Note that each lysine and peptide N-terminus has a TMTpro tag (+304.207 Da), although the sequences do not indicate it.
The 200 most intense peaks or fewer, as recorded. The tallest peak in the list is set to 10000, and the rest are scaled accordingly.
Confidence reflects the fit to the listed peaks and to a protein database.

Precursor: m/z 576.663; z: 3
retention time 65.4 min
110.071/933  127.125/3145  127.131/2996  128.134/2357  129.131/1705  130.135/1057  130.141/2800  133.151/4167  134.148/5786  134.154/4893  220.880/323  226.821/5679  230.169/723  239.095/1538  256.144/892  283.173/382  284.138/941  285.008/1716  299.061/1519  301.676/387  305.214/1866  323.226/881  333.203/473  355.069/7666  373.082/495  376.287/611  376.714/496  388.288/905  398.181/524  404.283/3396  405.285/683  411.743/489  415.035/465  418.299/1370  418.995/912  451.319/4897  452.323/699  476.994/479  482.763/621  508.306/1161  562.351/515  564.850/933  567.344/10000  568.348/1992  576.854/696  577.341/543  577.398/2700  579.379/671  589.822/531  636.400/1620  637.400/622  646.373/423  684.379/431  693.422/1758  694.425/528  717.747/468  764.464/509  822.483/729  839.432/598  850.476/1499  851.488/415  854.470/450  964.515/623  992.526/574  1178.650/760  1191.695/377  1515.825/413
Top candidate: VYPWNAGGQK
Posterior probability: 99%
Could also be: none found
Modifications: only the fixed ones
Calculated monoisotopic mass: 1726.9652 Da
Intensity explained: 60%
Bond coverage: 8 of 9
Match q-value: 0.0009
Observed mass: 1726.967 Da
Matched peaks: 127.13 tag reporter, 127.13 tag reporter, 128.13 tag reporter, 129.13 tag reporter, 130.14 tag reporter, 130.14 tag reporter, 133.15 tag reporter, 134.15 tag reporter, 134.15 tag reporter, 305.21 intact tag, 376.29 a1, 398.18 internal-PWN, 404.28 b1, 405.29 b1 13C, 451.32 y1, 452.32 y1 13C, 562.35 y2-17, 567.34 b2, 568.35 b2 13C, 579.38 y2, 636.40 y3, 637.40 y3 13C, 693.42 y4, 694.43 y4 13C, 764.46 y5, 822.48 a4, 850.48 b4, 964.52 b5

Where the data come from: The peptides come from proteins digested with trypsin. The instrument used was Orbitrap Fusion Lumos.